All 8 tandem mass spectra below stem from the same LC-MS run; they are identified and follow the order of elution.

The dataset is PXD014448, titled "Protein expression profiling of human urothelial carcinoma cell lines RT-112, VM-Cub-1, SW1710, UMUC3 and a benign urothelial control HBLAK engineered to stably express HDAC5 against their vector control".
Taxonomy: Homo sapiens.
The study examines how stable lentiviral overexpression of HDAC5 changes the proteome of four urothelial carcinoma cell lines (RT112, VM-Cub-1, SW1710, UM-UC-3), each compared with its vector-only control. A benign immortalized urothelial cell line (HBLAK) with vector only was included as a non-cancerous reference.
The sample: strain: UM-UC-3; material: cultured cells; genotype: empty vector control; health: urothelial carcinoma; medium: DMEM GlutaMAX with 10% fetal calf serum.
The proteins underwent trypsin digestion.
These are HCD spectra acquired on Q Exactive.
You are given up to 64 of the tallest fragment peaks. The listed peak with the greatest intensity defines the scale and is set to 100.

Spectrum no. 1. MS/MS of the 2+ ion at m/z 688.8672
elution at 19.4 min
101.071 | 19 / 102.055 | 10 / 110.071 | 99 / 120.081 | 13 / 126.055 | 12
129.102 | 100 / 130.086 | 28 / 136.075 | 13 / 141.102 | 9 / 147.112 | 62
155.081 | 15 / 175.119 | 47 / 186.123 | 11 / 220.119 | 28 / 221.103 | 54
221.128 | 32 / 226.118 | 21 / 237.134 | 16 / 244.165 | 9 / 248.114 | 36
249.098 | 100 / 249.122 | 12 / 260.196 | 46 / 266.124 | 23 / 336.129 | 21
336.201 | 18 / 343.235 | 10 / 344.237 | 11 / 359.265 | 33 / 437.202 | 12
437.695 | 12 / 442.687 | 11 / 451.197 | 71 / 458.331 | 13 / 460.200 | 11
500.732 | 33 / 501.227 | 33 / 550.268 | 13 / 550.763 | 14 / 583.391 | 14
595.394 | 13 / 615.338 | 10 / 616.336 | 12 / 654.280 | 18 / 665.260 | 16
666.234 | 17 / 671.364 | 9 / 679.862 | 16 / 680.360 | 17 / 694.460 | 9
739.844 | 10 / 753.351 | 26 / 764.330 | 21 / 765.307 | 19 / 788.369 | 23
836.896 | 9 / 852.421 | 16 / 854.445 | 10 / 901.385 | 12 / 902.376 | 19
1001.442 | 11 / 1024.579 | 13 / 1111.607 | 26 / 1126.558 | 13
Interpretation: QHSSQDVHVVLK
Confidence: 99%
Competing matches: none
Precursor neutral mass: 1375.720 Da | Residues whose order the peaks leave open: Q1-H2, S4-D6
Peak identities: 101.071 (a1), 110.071 (imm. H), 129.102 (y1-H2O), 130.086 (y1-NH3), 147.112 (y1), 237.134 (internal VH), 248.114 (b2-H2O), 249.098 (b2-NH3), 260.196 (y2), 266.124 (b2), 336.129 (b3-NH3), 336.201 (internal VHV), 359.265 (y3), 451.197 (b8-H2O^2), 458.331 (y4), 460.200 (b8^2), 500.732 (b9-H2O^2), 501.227 (b9-NH3^2), 550.268 (b10-H2O^2), 550.763 (b10-NH3^2), 595.394 (y5), 665.260 (b6-H2O), 679.862 (precursor-H2O^2), 680.360 (precursor-H2O^2 isotope), 694.460 (y6), 764.330 (b7-H2O), 901.385 (b8-H2O), 902.376 (b8-NH3), 1001.442 (b9-NH3), 1024.579 (y9), 1111.607 (y10)

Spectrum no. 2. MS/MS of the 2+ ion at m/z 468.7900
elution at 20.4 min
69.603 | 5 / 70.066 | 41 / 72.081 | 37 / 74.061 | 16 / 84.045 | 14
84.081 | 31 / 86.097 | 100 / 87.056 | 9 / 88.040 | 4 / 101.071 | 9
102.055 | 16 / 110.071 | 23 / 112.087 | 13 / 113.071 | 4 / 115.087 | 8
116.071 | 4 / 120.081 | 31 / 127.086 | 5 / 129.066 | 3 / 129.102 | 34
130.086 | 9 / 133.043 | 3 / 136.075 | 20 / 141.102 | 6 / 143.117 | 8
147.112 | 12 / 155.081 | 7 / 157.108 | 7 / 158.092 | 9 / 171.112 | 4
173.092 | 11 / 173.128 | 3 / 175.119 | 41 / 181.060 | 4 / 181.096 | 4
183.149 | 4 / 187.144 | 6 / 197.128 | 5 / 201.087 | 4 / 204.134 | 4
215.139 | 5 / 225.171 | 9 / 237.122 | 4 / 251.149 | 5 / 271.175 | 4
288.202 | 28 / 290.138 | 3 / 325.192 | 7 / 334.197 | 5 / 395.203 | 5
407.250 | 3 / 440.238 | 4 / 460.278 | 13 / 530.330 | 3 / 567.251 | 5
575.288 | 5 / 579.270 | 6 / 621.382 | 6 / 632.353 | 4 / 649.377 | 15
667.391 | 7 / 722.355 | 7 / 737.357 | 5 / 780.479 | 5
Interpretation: RIHLELR
Confidence: 99%
Competing matches: none
Precursor neutral mass: 935.565 Da | Residues whose order the peaks leave open: L4-E5
Peak identities: 84.045 (imm. E-H2O), 86.097 (imm. L/I), 102.055 (imm. E), 110.071 (imm. H), 112.087 (imm. R-NH3), 157.108 (y1-H2O), 158.092 (y1-NH3), 175.119 (y1), 271.175 (y2-NH3), 288.202 (y2), 325.192 (b5^2), 334.197 (y5^2), 407.250 (b3), 460.278 (precursor-NH3^2), 530.330 (y4), 621.382 (a5), 632.353 (b5-NH3), 649.377 (b5), 667.391 (y5), 780.479 (y6)

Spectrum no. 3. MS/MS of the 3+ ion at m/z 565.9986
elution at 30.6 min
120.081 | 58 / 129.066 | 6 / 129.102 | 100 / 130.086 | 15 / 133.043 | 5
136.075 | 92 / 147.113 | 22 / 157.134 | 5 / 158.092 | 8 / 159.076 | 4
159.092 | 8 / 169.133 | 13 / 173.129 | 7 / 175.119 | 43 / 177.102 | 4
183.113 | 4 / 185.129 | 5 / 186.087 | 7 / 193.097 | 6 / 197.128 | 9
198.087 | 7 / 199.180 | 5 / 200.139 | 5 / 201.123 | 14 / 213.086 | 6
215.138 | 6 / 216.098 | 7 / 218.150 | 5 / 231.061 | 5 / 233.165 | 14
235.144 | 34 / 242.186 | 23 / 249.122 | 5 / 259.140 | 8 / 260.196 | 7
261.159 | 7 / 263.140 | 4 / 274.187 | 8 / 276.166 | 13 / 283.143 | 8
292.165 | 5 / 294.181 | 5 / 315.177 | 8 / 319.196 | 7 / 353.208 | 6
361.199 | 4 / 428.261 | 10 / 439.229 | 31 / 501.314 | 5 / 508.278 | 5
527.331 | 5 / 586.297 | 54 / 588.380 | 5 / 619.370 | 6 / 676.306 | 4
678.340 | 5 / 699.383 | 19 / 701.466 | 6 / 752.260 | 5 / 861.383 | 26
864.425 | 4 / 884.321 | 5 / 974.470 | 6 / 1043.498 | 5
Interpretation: YVPVKGDHVIGIVTAK
Confidence: 99%
Competing matches: none
Precursor neutral mass: 1694.974 Da | Residues whose order the peaks leave open: Y1-V2, P3-V4, G6-V9, G11-V13
Peak identities: 129.102 (y1-H2O), 130.086 (y1-NH3), 136.075 (imm. Y), 147.113 (y1), 200.139 (y2-H2O), 201.123 (y2-NH3), 218.150 (y2), 235.144 (a2), 263.140 (b2), 294.181 (b5^2), 319.196 (y3), 588.380 (y6), 619.370 (y12^2), 701.466 (y7)

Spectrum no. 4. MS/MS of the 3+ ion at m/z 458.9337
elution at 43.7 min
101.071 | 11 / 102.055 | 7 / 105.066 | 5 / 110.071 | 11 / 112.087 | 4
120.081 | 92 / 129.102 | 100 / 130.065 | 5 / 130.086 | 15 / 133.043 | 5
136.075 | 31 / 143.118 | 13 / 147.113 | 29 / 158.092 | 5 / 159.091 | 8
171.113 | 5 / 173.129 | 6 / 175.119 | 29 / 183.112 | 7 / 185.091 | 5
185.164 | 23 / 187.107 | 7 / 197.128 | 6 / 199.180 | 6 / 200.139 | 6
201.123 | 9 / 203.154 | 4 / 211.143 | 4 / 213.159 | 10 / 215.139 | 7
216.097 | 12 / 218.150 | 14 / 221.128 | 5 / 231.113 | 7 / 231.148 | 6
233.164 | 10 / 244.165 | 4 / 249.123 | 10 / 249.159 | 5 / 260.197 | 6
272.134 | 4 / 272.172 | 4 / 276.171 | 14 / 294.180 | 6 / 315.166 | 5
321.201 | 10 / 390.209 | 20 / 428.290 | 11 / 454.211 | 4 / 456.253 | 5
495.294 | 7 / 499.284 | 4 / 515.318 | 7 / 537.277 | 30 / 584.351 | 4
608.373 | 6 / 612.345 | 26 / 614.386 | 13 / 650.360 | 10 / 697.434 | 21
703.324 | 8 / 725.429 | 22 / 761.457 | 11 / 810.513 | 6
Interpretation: LRGEVGLLFTNR
Confidence: 99%
Competing matches: none
Precursor neutral mass: 1373.779 Da | Residues whose order the peaks leave open: L1-E4, V5-G6, T10-N11
Peak identities: 102.055 (imm. E), 112.087 (imm. R-NH3), 120.081 (imm. F), 158.092 (y1-NH3), 175.119 (y1), 272.134 (y2-NH3), 390.209 (y3), 456.253 (b4), 537.277 (y4), 584.351 (a6), 612.345 (b6), 650.360 (y5), 697.434 (a7), 725.429 (b7)

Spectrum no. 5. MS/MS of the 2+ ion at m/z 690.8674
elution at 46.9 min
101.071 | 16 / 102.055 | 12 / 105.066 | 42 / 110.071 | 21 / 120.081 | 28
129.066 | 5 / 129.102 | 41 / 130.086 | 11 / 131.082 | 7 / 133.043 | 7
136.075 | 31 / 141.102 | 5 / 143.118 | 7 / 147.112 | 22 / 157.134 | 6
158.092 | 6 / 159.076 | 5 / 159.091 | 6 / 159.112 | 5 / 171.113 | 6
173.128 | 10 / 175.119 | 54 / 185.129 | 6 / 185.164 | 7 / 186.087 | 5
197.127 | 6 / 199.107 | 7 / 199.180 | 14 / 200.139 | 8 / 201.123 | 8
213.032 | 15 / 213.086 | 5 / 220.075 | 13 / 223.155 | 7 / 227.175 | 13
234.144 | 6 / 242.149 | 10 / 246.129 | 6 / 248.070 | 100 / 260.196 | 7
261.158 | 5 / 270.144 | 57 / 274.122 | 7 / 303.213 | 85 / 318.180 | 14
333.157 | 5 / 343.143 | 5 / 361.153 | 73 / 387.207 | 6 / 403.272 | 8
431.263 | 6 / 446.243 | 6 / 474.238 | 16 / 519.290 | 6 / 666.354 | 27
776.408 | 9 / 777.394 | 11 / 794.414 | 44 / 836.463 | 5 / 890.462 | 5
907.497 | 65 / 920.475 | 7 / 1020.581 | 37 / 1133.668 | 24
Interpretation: SC(cam)LLLQFTDKR
Confidence: 99%
Competing matches: none
Precursor neutral mass: 1379.720 Da | Residues whose order the peaks leave open: S1-C2, T8-D9
Peak identities: 101.071 (imm. Q), 120.081 (imm. F), 133.043 (imm. C(cam)), 158.092 (y1-NH3), 175.119 (y1), 199.180 (internal LL-CO), 220.075 (a2), 227.175 (internal LL), 242.149 (internal LQ), 246.129 (internal C(cam)L-CO), 248.070 (b2), 274.122 (internal C(cam)L), 303.213 (y2), 333.157 (a3), 343.143 (b3-H2O), 361.153 (b3), 387.207 (internal C(cam)LL), 446.243 (a4), 474.238 (b4), 519.290 (y4), 666.354 (y5), 776.408 (y6-H2O), 777.394 (y6-NH3), 794.414 (y6), 907.497 (y7), 1020.581 (y8), 1133.668 (y9)

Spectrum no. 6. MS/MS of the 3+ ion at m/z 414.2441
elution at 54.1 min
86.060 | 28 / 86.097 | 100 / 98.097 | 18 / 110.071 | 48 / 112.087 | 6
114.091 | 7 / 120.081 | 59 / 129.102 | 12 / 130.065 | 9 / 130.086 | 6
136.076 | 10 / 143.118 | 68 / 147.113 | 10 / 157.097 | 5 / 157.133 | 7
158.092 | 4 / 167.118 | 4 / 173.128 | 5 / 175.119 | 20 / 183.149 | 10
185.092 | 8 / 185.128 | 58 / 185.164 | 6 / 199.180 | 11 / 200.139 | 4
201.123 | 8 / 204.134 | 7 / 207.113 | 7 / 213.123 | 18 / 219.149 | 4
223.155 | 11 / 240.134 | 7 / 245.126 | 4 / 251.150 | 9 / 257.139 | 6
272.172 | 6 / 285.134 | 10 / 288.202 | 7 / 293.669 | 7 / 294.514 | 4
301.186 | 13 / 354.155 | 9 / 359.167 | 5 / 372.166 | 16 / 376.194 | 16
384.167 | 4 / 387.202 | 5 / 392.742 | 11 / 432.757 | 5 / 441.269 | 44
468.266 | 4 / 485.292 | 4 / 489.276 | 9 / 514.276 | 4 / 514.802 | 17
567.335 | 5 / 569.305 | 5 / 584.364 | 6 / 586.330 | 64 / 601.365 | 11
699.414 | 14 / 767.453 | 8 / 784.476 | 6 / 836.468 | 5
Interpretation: VTIRASRGQPR
Confidence: 90%
Competing matches: none
Precursor neutral mass: 1239.710 Da | Residues whose order the peaks leave open: V1-T2, I3-R7, G8-Q9
Peak identities: 86.097 (imm. L/I), 112.087 (imm. R-NH3), 158.092 (y1-NH3), 173.128 (a2), 175.119 (y1), 201.123 (b2), 272.172 (y2), 392.742 (b7^2), 767.453 (b7-NH3), 784.476 (b7)

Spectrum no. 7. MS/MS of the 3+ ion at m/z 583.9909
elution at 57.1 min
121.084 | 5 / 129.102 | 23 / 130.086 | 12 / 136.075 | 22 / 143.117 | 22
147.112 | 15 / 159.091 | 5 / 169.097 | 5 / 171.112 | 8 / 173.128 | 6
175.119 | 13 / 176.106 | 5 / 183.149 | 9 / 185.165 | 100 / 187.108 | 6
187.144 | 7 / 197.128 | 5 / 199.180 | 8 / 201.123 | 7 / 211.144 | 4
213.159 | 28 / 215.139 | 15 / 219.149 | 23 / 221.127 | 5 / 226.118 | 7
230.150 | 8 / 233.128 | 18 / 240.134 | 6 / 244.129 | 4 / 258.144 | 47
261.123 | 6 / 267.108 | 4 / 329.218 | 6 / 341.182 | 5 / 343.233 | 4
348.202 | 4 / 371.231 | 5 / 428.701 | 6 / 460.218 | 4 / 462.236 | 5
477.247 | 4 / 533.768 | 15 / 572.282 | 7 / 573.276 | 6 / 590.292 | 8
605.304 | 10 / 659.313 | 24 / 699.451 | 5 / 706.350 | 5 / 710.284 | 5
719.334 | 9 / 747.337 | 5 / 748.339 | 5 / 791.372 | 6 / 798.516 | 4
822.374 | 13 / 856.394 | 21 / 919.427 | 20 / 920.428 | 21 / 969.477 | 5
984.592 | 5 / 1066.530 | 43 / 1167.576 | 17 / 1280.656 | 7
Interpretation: IVSGIITPIHEQWEK
Confidence: 99%
Competing matches: none
Precursor neutral mass: 1748.951 Da | Residues whose order the peaks leave open: I1-V2, S3-I5, W13-E14
Peak identities: 129.102 (y1-H2O), 130.086 (y1-NH3), 143.117 (internal GI-CO), 147.112 (y1), 159.091 (imm. W), 169.097 (internal VS-H2O), 171.112 (internal GI), 183.149 (internal PI-CO), 185.165 (a2), 187.108 (internal VS), 187.144 (internal IT-CO), 197.128 (internal IT-H2O), 211.144 (internal PI), 213.159 (b2), 215.139 (internal IT), 226.118 (internal VSG-H2O), 244.129 (internal VSG), 258.144 (y2-H2O), 267.108 (internal HE), 348.202 (internal PIH), 371.231 (internal SGII), 428.701 (y6^2), 462.236 (y3), 477.247 (internal PIHE), 533.768 (y8^2), 572.282 (y4-H2O), 590.292 (y4), 605.304 (internal PIHEQ), 719.334 (y5), 856.394 (y6), 969.477 (y7), 1066.530 (y8), 1167.576 (y9), 1280.656 (y10)

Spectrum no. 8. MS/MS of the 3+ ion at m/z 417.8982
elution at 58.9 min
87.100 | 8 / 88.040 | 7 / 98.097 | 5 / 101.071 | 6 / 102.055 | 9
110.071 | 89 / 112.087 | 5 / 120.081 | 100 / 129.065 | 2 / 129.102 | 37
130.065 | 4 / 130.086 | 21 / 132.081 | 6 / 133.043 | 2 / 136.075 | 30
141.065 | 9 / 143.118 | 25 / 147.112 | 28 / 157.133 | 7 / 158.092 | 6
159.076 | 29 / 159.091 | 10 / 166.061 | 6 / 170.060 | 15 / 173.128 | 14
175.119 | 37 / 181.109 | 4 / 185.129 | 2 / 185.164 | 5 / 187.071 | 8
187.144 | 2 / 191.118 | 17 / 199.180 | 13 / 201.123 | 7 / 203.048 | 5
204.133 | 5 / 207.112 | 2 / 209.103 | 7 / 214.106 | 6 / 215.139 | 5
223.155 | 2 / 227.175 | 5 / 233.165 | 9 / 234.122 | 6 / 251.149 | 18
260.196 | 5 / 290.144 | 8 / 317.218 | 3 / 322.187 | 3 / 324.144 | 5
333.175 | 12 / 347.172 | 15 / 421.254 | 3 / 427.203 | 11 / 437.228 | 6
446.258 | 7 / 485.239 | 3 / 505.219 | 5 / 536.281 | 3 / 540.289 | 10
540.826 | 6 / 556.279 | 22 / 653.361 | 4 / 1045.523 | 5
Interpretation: TYVESILEGIK
Confidence: 90%
Competing matches: none
Precursor neutral mass: 1250.673 Da | Residues whose order the peaks leave open: T1-L7
Peak identities: 102.055 (imm. E), 129.102 (y1-H2O), 130.086 (y1-NH3), 136.075 (imm. Y), 147.112 (y1), 260.196 (y2), 317.218 (y3), 446.258 (y4)